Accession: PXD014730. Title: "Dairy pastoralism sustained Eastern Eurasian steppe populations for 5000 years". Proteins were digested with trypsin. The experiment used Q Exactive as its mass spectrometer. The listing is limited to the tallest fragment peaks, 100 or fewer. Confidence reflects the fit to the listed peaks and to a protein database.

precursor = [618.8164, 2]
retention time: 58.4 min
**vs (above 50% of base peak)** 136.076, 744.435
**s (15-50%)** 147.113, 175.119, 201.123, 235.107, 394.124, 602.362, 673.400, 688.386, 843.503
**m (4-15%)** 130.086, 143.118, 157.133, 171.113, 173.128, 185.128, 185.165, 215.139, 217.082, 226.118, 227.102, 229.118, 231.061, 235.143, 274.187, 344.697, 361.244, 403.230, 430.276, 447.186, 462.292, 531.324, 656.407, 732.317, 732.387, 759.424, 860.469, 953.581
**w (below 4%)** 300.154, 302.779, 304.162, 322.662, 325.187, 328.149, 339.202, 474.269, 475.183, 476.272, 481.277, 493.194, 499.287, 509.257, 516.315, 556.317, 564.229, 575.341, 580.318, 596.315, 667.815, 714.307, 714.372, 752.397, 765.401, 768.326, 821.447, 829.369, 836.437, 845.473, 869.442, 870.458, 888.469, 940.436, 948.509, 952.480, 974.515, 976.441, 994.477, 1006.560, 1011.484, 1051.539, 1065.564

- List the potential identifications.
  DDYVAAATALAR
Chance of being right: 0.99

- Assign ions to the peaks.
  y1 = 175.119 | y4 = 430.276 | y5 = 531.324 | y6 = 602.362 | y7 = 673.400 | y8 = 744.435 | y9 = 843.503 | y10 = 1006.560 | b2 = 231.061 | b3 = 394.124 | b4 = 493.194 | b5 = 564.229 | b4-18 = 475.183 | VA-28 internal = 143.118 | AL-28 internal = 157.133 | VA internal = 171.113 | AL internal = 185.128 | imm Y = 136.076